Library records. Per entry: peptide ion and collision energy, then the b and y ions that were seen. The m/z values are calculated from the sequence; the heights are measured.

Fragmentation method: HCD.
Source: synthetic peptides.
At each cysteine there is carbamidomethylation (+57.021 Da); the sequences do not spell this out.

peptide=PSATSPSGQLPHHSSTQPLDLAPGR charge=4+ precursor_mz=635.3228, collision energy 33
165.10, 5 "y3^2+"
175.12, 15 "y1"
185.09, 19 "b2"
232.14, 2 "y2"
256.13, 15 "b3"
329.19, 60 "y3"
357.18, 11 "b4"
400.23, 38 "y4"
419.74, 28 "y8^2+"
444.21, 11 "b5"
491.24, 3 "b15^3+"
513.31, 48 "y5"
524.92, 6 "b16^3+"
541.26, 4 "b6"
567.60, 12 "b17^3+"
628.34, 100 "y6"
649.32, 3 "b13^2+"
685.32, 3 "b8"
692.83, 4 "b14^2+"
736.35, 5 "b15^2+"
737.37, 2 "b22^3+"
741.43, 17 "y7"
786.87, 10 "b16^2+"
806.91, 3 "y15^2+"
813.37, 14 "b9"
838.48, 38 "y8"
850.90, 30 "b17^2+"
926.46, 6 "b10"
999.51, 3 "y19^2+"
1013.48, 4 "b20^2+"
1160.57, 3 "b12"

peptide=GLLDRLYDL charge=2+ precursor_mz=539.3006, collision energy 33
132.10, 29 "y1"
171.11, 24 "b2"
247.13, 31 "y2"
284.20, 3 "b3"
399.22, 1 "b4"
410.19, 2 "y3"
454.25, 1 "y7^2+"
473.75, 1 "b8^2+"
523.28, 1 "y4"
555.32, 19 "b5"
668.41, 17 "b6"
679.38, 14 "y5"
794.40, 62 "y6"
831.47, 30 "b7"
907.49, 100 "y7"
946.50, 43 "b8"

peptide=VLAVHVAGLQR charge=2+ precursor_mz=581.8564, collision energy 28
175.12, 10 "y1"
213.16, 26 "b2"
284.20, 56 "b3"
383.27, 7 "b4"
390.73, 68 "y7^2+"
440.26, 32 "y8^2+"
473.28, 20 "y4"
475.78, 65 "y9^2+"
520.32, 25 "b5"
532.32, 34 "y10^2+"
544.32, 55 "y5"
619.39, 19 "b6"
643.39, 63 "y6"
690.43, 8 "b7"
780.45, 100 "y7"
879.52, 18 "y8"
950.55, 34 "y9"

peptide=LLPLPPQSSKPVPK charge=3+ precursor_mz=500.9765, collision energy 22
147.11, 1 "y1"
227.18, 20 "b2"
244.17, 2 "y2"
324.23, 1 "b3"
328.21, 1 "y6^2+"
435.76, 1 "y8^2+"
437.31, 1 "b4"
440.29, 1 "y4"
484.28, 1 "y9^2+"
532.81, 97 "y10^2+"
589.35, 4 "y11^2+"
637.88, 100 "y12^2+"
694.42, 1 "y13^2+"
742.45, 1 "y7"
967.56, 1 "y9"
1064.61, 2 "y10"

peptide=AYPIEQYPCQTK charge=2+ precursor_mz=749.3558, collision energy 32
147.11, 4 "y1"
235.11, 11 "b2"
248.16, 7 "y2"
332.16, 9 "b3"
376.22, 5 "y3"
398.69, 1 "y6^2+"
445.24, 1 "b4"
462.72, 1 "y7^2+"
527.24, 1 "y8^2+"
536.25, 7 "y4"
574.29, 1 "b5"
583.78, 1 "y9^2+"
632.31, 57 "y10^2+"
633.30, 100 "y5"
702.35, 2 "b6"
713.84, 2 "y11^2+"
796.37, 32 "y6"
865.41, 1 "b7"
924.42, 14 "y7"
1053.47, 50 "y8"
1166.55, 14 "y9"
1263.60, 17 "y10"